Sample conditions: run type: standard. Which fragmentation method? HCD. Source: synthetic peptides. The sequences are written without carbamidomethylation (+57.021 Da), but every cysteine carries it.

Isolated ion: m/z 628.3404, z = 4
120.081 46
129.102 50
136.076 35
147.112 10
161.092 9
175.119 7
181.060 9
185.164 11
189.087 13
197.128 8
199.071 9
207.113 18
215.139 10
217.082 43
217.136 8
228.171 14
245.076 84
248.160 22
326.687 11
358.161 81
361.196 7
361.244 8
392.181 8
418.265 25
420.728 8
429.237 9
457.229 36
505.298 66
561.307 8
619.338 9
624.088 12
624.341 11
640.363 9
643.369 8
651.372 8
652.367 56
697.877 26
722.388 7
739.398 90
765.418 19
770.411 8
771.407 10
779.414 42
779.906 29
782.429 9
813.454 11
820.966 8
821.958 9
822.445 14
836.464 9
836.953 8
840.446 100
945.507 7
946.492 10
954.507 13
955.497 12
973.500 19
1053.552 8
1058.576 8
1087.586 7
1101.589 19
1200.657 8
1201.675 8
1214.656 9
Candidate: DELVKPENKILDYLTSFSGITK (firm, 99%)
Mods: none; Chemical formula: C114H184N26O37; Error: +0.4 ppm; Measured neutral mass: 2509.332 Da
Explained peaks: immonium F 120.081, y(1)-H2O 129.102, immonium Y 136.076, y(1) 147.112, internal-TS-CO 161.092, internal-TS 189.087, internal-LT-H2O 197.128, internal-LT 215.139, a(2) 217.082, internal-VK 228.171, b(2) 245.076, y(2) 248.160, y(6)++ 326.687, b(3) 358.161, y(7)-H2O++ 361.196, y(3) 361.244, internal-LDY 392.181, y(4) 418.265, y(8)++ 420.728, a(4) 429.237, b(4) 457.229, y(5) 505.298, precursor-NH3++++ 624.088, precursor-NH3++++ 13C 624.341, b(11)++ 640.363, y(6) 652.367, b(12)++ 697.877, y(7) 739.398, b(13)-H2O++ 770.411, b(13)++ 779.414, y(8) 840.446, y(17)-H2O++ 954.507, b(9) 1053.552